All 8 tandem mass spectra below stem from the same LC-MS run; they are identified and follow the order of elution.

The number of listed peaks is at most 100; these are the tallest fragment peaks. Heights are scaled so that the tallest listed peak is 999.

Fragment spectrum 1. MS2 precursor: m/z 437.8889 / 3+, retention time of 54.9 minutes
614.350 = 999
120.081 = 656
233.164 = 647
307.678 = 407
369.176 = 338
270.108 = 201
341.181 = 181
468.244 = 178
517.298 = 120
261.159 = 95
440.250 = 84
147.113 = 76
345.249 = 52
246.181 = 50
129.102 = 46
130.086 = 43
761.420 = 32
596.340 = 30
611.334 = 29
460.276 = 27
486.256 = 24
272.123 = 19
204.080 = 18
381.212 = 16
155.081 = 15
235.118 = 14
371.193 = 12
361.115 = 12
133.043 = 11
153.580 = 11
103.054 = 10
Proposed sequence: C[+57.0215]AELNLPHMVK, good
Monoisotopic mass: 1310.6475 Da; Error: -2.0 ppm; Intensity explained: 6%; Backbone bonds with an ion: 4 of 10; Protein: 3,4-dihydroxy-2-butanone 4-phosphate synthase (ribB, D8DTT1); Neutral mass: 1310.645 Da; Order not fixed by the main ion series: C1-E3, L4-L6, P7-M9
Marked peaks:
147.113: y1
246.181: y2
129.102: y1-H2O
130.086: y1-NH3
611.334: y5
204.080: a2
361.115: b3
133.043: a1
Probable co-eluting peptide: LFPGDVVK/2 at m/z 437.75, with b2 261.159, y3 345.249, y4 460.276, y5 517.298, y6 614.350, y7 761.420

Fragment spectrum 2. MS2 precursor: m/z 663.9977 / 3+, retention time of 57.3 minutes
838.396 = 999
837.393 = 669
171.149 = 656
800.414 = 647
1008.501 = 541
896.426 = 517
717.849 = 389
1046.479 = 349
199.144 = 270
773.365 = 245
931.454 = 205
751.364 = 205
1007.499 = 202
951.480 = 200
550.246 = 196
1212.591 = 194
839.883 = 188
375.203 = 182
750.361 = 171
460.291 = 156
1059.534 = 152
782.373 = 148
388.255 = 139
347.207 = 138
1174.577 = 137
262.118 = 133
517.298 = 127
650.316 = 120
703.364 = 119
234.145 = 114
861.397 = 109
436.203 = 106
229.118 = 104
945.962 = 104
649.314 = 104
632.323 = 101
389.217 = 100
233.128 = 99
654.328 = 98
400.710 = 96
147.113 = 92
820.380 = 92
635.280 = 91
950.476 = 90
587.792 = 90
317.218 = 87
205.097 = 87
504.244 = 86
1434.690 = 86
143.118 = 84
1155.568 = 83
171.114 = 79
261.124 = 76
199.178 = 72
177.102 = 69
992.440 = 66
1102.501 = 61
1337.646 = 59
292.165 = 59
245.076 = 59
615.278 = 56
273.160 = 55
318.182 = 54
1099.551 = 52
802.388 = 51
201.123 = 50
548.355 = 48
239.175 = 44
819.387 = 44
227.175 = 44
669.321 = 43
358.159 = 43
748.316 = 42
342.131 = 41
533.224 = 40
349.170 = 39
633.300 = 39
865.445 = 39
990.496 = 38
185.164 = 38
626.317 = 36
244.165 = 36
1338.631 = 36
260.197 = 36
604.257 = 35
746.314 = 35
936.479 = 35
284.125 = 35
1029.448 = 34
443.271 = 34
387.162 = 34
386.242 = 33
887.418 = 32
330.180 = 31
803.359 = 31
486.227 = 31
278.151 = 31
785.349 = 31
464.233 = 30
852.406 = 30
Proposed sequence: VVIDEPYKDMPADEAGLK, firm
Monoisotopic mass: 1988.9765 Da; Error: -2.6 ppm; Intensity explained: 52%; Backbone bonds with an ion: 17 of 17; Protein: Carboxy-processing protease (PBR_0012, D8DXI2); Neutral mass: 1988.971 Da; Order not fixed by the main ion series: none
Marked peaks:
837.393: b15++
171.149: a2
800.414: y8
896.426: y16++
717.849: y13++
1046.479: y10
199.144: b2
773.365: y14-H2O++
931.454: y9
839.883: y15++
1059.534: b9
782.373: y14++
388.255: y4
1174.577: y11
517.298: y5
703.364: y7
229.118: int ID
945.962: y17++
632.323: y6
389.217: int PYK
233.128: int PY-CO
400.710: y8++
147.113: y1
587.792: y11++
317.218: y3
504.244: int PYKD
1434.690: y13
261.124: int PY
1337.646: y12
292.165: int YK
245.076: int DE
201.123: int ID-CO
669.321: y12++
358.159: int IDE
342.131: int DEP
260.197: y2
284.125: int PAD
1029.448: y10-NH3
887.418: y16-H2O++
Probable co-eluting peptide: LGFGISTVNSDSK/2 at m/z 662.84, with b2 171.114, y2 234.145, b3 318.182, y3 349.170, b4 375.203, y4 436.203, y5 550.246, y6 649.314, y7 750.361, y9 950.476, y10 1007.499

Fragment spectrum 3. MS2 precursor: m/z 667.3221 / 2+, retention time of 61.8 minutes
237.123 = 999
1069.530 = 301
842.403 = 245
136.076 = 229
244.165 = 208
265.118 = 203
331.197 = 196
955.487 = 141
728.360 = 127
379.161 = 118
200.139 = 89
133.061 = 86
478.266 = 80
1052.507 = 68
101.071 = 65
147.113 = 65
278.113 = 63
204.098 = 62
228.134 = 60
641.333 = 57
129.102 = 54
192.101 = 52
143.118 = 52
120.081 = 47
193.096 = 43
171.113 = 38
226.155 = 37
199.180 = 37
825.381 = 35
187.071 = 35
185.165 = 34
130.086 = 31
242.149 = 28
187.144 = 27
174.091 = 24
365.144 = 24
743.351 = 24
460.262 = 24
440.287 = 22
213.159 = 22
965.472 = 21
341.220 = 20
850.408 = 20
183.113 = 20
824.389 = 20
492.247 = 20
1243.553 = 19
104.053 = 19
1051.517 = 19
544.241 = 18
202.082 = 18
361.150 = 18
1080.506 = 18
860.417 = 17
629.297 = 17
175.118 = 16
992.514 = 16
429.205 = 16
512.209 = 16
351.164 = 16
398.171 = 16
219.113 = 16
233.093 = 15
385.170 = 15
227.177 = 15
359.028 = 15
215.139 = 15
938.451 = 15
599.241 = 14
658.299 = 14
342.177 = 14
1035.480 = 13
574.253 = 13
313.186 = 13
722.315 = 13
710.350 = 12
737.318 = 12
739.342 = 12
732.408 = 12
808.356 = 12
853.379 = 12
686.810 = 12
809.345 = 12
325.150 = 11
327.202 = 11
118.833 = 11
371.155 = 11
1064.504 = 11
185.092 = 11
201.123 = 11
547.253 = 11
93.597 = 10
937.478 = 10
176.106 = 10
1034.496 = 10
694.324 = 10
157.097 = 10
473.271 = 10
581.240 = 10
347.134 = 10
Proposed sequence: TYNLNSYFSPK, firm
Monoisotopic mass: 1332.6350 Da; Error: -4.0 ppm; Intensity explained: 74%; Backbone bonds with an ion: 9 of 10; Protein: Uncharacterized protein (PBR_0480, D8DZY3); Neutral mass: 1332.630 Da; Order not fixed by the main ion series: T1-Y2
Marked peaks:
237.123: a2
1069.530: y9
842.403: y7
136.076: immonium Y
244.165: y2
265.118: b2
331.197: y3
955.487: y8
728.360: y6
379.161: b3
200.139: int NL-CO
478.266: y4
1052.507: y9-NH3
147.113: y1
278.113: int YN
228.134: int NL
641.333: y5
129.102: y1-H2O
120.081: immonium F
226.155: y2-H2O
825.381: y7-NH3
130.086: y1-NH3
365.144: int NSY
824.389: y7-H2O
492.247: b4
1051.517: y9-H2O
202.082: int NS
361.150: b3-H2O
429.205: int NLNS
351.164: a3
398.171: int SYF
342.177: int NLN
313.186: y3-H2O
710.350: y6-H2O
185.092: int SP
937.478: y8-H2O
157.097: int SP-CO
347.134: int NSY-H2O

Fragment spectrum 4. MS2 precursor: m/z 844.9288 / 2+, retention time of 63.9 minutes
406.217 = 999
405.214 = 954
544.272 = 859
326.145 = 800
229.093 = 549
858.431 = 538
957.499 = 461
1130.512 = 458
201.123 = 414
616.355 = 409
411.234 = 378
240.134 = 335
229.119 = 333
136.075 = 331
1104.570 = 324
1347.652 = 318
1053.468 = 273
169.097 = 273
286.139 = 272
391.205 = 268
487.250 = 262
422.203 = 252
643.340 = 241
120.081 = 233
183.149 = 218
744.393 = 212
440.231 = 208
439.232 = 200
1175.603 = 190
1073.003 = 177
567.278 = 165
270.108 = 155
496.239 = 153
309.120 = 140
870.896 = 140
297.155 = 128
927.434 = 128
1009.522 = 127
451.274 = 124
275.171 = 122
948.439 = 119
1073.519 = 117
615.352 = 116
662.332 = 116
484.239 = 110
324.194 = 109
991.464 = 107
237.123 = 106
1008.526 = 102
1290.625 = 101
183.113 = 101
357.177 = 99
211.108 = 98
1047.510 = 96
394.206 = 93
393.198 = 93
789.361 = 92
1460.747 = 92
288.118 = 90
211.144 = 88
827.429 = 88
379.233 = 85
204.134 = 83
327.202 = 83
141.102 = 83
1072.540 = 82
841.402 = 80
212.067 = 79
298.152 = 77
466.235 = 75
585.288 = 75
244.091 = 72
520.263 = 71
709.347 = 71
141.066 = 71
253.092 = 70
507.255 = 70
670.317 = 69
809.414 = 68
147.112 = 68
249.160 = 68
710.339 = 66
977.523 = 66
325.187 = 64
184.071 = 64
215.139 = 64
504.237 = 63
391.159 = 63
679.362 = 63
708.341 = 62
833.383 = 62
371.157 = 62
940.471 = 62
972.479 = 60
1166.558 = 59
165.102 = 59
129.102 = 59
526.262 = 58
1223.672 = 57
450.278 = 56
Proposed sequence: EVLGDAFVNTVGPDAGK, firm
Monoisotopic mass: 1687.8417 Da; Error: +0.8 ppm; Intensity explained: 36%; Backbone bonds with an ion: 14 of 16; Protein: Multifunctional fusion protein (secD, D8DT26); Neutral mass: 1687.843 Da; Order not fixed by the main ion series: E1-V2, P13-D14
Marked peaks:
544.272: y6
858.431: y9
957.499: y10
201.123: a2
229.119: b2
1104.570: y11
1347.652: y14
286.139: int LGD
487.250: y5
643.340: y7
120.081: immonium F
744.393: y8
1175.603: y12
567.278: b6-H2O
270.108: int GPD
496.239: b5-H2O
275.171: y3
324.194: b3-H2O
1290.625: y13
357.177: int LGDA
211.108: b2-H2O
1460.747: y15
204.134: y2
841.402: y9-NH3
585.288: b6
244.091: int GDA
147.112: y1
391.159: int GDAF
940.471: y10-NH3
129.102: y1-H2O
526.262: y6-H2O

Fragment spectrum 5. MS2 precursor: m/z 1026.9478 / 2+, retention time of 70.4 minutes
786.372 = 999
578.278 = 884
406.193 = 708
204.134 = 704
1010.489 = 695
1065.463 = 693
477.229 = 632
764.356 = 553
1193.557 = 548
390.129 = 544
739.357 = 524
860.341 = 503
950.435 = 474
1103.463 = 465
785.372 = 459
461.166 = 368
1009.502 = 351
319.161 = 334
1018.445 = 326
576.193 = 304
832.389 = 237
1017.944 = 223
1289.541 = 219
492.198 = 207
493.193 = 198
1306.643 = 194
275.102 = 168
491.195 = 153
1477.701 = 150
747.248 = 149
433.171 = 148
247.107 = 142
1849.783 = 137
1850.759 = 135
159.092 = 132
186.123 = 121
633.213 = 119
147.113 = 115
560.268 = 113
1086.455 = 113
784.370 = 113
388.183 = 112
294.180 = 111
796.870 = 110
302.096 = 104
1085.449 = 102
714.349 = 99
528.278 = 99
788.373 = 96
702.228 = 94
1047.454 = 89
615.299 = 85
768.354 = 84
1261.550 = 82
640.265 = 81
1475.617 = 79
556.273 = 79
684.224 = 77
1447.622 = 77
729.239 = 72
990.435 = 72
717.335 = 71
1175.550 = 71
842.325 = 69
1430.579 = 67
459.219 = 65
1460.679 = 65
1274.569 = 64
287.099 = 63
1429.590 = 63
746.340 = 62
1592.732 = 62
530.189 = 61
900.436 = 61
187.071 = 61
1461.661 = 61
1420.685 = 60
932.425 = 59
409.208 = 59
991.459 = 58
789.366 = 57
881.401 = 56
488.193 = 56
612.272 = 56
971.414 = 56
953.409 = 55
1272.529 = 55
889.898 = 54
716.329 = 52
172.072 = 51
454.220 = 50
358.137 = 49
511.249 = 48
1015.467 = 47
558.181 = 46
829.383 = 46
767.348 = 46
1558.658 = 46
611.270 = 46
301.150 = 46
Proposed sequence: [-17.0265]-QYDADGNLKDWWTASDGK, firm
Monoisotopic mass: 2051.8861 Da; Error: -2.5 ppm; Intensity explained: 68%; Backbone bonds with an ion: 16 of 17; Protein: Endopeptidase PepO (pepO, D8DYM9); Neutral mass: 2051.881 Da; Order not fixed by the main ion series: Q1-Y2
Marked peaks:
578.278: y6
406.193: y4
204.134: y2
1065.463: y9
477.229: y5
764.356: y7
1193.557: y10
390.129: b3
739.357: y13++
860.341: b8
950.435: y8
1103.463: b10
461.166: b4
319.161: y3
1018.445: prec-H2O++ iso1
576.193: b5
832.389: y15++
1017.944: prec-H2O++
1289.541: b11
1306.643: y11
275.102: b2
1477.701: y13
433.171: a4
247.107: a2
159.092: immonium W
186.123: y2-H2O
633.213: b6
147.113: y1
560.268: y6-H2O
1086.455: b10-H2O iso1
388.183: y4-H2O
796.870: y14++
302.096: int DAD
1085.449: b10-H2O
1047.454: y9-H2O
1261.550: a11
1475.617: b12
1447.622: a12
1175.550: y10-H2O
842.325: b8-H2O
459.219: y5-H2O
1460.679: y13-NH3
287.099: int DGN
746.340: y7-H2O
1592.732: y14
187.071: int DA
1420.685: y12
932.425: y8-H2O
488.193: int DWW
971.414: b9-NH3
889.898: y16++
172.072: int GN
358.137: int ADGN
558.181: b5-H2O
1558.658: b13-H2O
301.150: y3-H2O

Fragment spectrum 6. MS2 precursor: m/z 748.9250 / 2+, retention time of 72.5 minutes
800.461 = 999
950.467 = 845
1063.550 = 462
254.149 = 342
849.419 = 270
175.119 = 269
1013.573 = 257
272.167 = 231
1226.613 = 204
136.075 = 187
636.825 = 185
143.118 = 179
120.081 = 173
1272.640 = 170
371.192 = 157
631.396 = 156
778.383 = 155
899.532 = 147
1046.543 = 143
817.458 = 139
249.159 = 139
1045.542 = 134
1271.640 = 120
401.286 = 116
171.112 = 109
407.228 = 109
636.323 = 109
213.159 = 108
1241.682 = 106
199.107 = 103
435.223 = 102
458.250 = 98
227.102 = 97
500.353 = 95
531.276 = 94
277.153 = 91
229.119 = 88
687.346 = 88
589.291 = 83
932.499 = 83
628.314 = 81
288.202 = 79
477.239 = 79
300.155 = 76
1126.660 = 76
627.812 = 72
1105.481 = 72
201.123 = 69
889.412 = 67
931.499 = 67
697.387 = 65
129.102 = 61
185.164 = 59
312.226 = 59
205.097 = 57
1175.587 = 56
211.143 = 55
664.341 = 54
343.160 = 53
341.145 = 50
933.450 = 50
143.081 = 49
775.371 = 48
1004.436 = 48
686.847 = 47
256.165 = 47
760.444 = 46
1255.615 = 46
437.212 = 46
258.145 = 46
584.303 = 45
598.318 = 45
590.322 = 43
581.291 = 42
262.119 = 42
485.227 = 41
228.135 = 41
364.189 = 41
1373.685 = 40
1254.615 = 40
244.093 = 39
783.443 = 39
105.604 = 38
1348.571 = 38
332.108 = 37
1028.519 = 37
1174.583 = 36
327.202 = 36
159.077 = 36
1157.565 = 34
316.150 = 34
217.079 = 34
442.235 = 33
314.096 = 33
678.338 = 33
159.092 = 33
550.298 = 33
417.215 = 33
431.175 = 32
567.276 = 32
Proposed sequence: AAIDLNVPLITNSR, firm
Monoisotopic mass: 1495.8358 Da; Error: -0.3 ppm; Intensity explained: 24%; Backbone bonds with an ion: 9 of 13; Protein: Carbamoyl-phosphate synthase, large subunit (carB, D8DWH5); Neutral mass: 1495.835 Da; Order not fixed by the main ion series: P8-L9, T11-S13
Marked peaks:
800.461: y7
175.119: y1
1013.573: y9
371.192: b4
899.532: y8
1241.682: y11
477.239: y4
300.155: int AID
1126.660: y10
697.387: b7
343.160: int DLN
143.081: b2
256.165: b3
598.318: b6
590.322: y5
581.291: b6-NH3
327.202: int LNV
Probable co-eluting peptide: GIIDSEVGVTPENNGEMVILR/3 at m/z 748.05, with b2 171.112, y2 288.202, y3 401.286, y4 500.353, y5 631.396, y7 817.458, y8 931.499, y9 1045.542, y10 1174.583, y11 1271.640

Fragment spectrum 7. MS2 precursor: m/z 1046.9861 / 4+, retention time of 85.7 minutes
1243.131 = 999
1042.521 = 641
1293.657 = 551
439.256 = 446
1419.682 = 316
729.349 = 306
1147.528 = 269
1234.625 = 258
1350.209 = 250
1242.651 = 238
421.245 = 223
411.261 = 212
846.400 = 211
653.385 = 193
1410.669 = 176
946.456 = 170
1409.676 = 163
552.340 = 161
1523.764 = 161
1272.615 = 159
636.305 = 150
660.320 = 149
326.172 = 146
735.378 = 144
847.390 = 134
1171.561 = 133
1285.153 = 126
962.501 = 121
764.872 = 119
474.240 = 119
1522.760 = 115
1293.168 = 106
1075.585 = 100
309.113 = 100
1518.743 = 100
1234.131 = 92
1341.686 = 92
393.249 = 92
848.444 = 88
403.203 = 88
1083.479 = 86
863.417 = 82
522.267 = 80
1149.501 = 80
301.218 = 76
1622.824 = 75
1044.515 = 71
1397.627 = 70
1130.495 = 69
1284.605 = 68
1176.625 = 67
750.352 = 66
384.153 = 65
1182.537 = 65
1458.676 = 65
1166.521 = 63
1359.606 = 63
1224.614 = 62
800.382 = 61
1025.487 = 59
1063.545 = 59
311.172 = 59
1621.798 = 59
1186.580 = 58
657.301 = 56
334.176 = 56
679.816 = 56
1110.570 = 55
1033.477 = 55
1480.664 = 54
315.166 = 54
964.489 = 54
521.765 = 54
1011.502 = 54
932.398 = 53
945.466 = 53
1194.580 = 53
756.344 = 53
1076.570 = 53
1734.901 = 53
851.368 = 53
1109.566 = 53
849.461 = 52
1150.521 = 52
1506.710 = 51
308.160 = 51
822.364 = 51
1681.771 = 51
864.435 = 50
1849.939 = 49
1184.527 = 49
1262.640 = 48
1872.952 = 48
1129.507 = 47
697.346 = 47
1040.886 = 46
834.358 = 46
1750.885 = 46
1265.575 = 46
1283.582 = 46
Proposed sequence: LPYGDSDVVSNPNVAAAFGTGNDAGNYVFTEPVWWAGGNR, good
Monoisotopic mass: 4183.9300 Da; Error: -3.5 ppm; Intensity explained: 27%; Backbone bonds with an ion: 15 of 39; Protein: Putative lipoprotein (PBR_2389, D8DUB3); Neutral mass: 4183.915 Da; Order not fixed by the main ion series: L1-V8, P12-F18, G19-Y27, G37-R40
Marked peaks:
1042.521: y9
1419.682: y12
1147.528: b11
846.400: y7
946.456: b9
1272.615: y11
660.320: y6
326.172: int EPV
847.390: b8
1171.561: y10
474.240: y5
1518.743: y13
403.203: y4
1130.495: b11-NH3
1284.605: y24-H2O++
1025.487: y9-NH3
311.172: int PNV
1033.477: b10
521.765: y9++
945.466: y8
308.160: int EPV-H2O
1184.527: y22++
1129.507: b11-H2O
697.346: int PVWWAG

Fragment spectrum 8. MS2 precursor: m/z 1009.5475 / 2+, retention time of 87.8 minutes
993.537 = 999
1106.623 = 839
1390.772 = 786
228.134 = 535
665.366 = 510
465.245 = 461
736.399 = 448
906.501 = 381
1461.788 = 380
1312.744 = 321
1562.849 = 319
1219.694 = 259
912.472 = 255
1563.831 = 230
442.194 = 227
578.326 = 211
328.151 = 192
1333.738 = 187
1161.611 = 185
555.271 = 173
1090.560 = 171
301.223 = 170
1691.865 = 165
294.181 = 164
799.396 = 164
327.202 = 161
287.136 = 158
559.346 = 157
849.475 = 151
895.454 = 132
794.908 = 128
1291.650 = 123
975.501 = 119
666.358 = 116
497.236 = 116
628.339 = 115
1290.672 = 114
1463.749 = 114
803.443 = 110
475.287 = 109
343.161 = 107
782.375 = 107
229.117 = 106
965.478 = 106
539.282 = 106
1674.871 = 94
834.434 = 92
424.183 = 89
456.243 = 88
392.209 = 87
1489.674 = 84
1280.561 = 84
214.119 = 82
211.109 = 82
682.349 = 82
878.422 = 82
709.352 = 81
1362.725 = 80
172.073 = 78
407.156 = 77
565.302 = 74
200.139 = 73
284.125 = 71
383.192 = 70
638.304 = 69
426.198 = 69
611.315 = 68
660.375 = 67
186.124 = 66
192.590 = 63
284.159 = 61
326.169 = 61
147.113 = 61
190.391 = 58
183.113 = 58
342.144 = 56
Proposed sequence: INVETAGNLLSGLASIGNFK, firm
Monoisotopic mass: 2017.0844 Da; Error: -2.0 ppm; Intensity explained: 65%; Backbone bonds with an ion: 17 of 19; Protein: Putative outer membrane protein, OMP85 family (PBR_2140, D8DWS2); Neutral mass: 2017.080 Da; Order not fixed by the main ion series: I1-N2, G17-N18
Marked peaks:
993.537: y10
1106.623: y11
1390.772: y14
228.134: b2
665.366: y6
465.245: y4
736.399: y7
906.501: y9
1461.788: y15
1562.849: y16
1219.694: y12
912.472: b9
578.326: y5
1333.738: y13
1691.865: y17
294.181: y2
799.396: b8
327.202: b3
849.475: y8
895.454: b9-NH3
628.339: b6
343.161: int NVE
782.375: b8-NH3
229.117: int VE
539.282: b5-H2O
1674.871: y17-NH3
456.243: b4
214.119: int NV
211.109: b2-NH3
172.073: int GN
200.139: a2
611.315: b6-NH3
186.124: int NV-CO
147.113: y1

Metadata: Sample origin: Segatella baroniae B14. Recorded for this sample: strain: B14; material: cells; medium: M2-B. Enzymatic digestion was performed using trypsin. Fragmentation: HCD; instrument: Q Exactive HF.